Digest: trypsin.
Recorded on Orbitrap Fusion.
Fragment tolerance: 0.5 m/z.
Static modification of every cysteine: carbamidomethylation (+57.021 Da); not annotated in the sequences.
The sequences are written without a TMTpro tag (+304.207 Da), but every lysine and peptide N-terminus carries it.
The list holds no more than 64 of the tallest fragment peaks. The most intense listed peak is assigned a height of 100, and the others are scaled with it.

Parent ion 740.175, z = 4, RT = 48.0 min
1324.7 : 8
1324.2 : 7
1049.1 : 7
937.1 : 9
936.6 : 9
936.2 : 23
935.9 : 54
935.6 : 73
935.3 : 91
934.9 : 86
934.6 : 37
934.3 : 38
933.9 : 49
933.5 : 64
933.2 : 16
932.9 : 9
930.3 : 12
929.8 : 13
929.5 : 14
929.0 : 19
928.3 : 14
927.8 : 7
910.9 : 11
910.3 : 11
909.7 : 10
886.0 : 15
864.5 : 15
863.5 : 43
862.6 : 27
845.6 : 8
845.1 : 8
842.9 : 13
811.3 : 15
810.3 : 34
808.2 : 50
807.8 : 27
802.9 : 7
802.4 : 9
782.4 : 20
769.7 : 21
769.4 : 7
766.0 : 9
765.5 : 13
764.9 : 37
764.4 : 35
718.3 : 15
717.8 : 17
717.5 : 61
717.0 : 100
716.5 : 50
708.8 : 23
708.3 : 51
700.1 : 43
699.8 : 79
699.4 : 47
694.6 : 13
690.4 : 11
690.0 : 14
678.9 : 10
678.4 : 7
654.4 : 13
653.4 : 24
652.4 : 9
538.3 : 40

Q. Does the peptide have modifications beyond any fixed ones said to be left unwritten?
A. No modifications to list.

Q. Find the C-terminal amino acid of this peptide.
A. Residue: lysine (K).

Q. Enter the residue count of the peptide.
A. 15 residues in total.

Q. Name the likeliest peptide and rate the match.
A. ECTDLKGNKHPINSK (85%)

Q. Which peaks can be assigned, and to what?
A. b10^3+ 699.8, y7^2+ 716.5, y2 538.3, b8^2+ 764.4, b4 810.3, y5 862.6, b12^3+ 769.7, a4 782.4, b4 M+1 811.3, y9^2+ 802.4, y3 652.4, y5-NH3 845.6, b10^2+ 1049.1

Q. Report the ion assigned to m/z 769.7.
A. mz=769.7; ion=b12^3+; description=the first 12 residues (ECTDLKGNKHPI), charge 3+

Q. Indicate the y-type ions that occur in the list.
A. y2, y3, y5, y7 and y9.